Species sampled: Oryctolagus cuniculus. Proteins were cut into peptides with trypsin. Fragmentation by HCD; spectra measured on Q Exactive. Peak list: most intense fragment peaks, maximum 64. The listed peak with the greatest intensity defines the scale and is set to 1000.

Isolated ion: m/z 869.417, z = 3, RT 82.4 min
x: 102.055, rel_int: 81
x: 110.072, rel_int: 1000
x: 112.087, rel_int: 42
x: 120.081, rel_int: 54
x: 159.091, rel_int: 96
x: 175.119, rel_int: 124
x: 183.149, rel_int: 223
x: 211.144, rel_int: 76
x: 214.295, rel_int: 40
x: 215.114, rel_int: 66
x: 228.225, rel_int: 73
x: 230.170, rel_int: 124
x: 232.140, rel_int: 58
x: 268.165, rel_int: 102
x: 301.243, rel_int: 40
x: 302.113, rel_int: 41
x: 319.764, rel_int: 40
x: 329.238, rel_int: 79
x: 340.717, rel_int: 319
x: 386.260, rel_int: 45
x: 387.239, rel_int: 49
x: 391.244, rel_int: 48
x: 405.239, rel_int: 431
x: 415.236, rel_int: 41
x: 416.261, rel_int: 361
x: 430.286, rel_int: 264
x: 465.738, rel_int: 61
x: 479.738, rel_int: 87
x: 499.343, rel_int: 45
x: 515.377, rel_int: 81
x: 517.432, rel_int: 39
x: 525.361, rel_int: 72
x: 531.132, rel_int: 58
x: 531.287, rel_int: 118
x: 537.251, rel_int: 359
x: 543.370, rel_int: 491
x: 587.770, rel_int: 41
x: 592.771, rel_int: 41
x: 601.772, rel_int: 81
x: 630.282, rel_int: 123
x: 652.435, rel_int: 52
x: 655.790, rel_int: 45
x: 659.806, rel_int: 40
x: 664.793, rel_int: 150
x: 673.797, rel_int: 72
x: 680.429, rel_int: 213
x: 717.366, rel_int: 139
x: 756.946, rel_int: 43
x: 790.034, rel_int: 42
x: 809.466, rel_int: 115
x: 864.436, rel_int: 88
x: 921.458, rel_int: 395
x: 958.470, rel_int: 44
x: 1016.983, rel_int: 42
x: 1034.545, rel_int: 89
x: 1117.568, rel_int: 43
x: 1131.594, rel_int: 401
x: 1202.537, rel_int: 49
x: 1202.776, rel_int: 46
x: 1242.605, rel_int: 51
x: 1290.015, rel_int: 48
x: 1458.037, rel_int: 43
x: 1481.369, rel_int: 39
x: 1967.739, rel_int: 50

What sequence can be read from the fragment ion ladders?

Precursor m/z 869.417 at 3+ works out to 2605.229 Da neutral mass.

Here is the y series, read from the C-terminus and starting from water plus a proton (19.018):
y1 175.119: +156.101 = R
y2 232.140: +57.021 = G
y4 416.261: +184.121 = possibly A + L/I
y5 531.287: +115.026 = D
y6 717.366: +186.079 = W
y7 864.436: +147.070 = F
y8 921.458: +57.022 = G
y9 1034.545: +113.087 = L/I
y10 1131.594: +97.049 = P
Subtract the last y ion from the whole peptide (MH+): 1474.64 = a gap (residues unknown)

b-ion ladder, read starting at the N-terminus, from a single proton (1.007):
b1 329.238: +328.231 = V with the terminal +229.16
b2 430.286: +101.048 = T
b3 543.370: +113.084 = L/I
b4 680.429: +137.059 = H
b5 809.466: +129.037 = E
b6 958.470: +149.004 = C(+45.99)
b8 1202.537: +244.067 = possibly D + E

Between the cleavages of b 1202.537 and y 1131.594, by the precursor mass: 273.11 = possibly S + W

These singly charged ions give only part of the sequence: (+229.16)-VTLHEC(+45.99)[244.067][273.11]PLGFWD[184.121]GR. L = Leu or Ile.

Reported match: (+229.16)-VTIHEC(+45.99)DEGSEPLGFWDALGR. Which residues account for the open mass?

Gap 244.067 -> DE (244.070)
Gap 273.11 -> GSE (273.096)
Gap 184.121 -> AL (184.121)
Calculated mass 2605.214 Da; observed 2605.229 Da.

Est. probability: 99%
Peak annotations: 102.055 is Imm-E; 110.072 is Imm-H; 112.087 is Imm-R-17; 120.081 is Imm-F; 159.091 is Imm-W; 175.119 is y1; 183.149 is PL-28 internal; 211.144 is PL internal; 215.114 is y2-17; 230.170 is intact tag; 232.140 is y2; 268.165 is PLG internal; 301.243 is a1; 302.113 is WD internal; 329.238 is b1; 340.717 is b4^2+; 405.239 is b5^2+; 415.236 is PLGF internal; 416.261 is y4; 430.286 is b2; 479.738 is b6^2+; 515.377 is a3; 525.361 is b3-18; 531.132 is HEC(+45.99)D internal; 531.287 is y5; 537.251 is b7^2+; 543.370 is b3; 592.771 is b8-18^2+; 601.772 is b8^2+; 630.282 is b9^2+; 652.435 is a4; 664.793 is b10-18^2+; 673.797 is b10^2+; 680.429 is b4; 717.366 is y6; 809.466 is b5; 864.436 is y7; 921.458 is y8; 958.470 is b6; 1034.545 is y9; 1131.594 is y10; 1202.537 is b8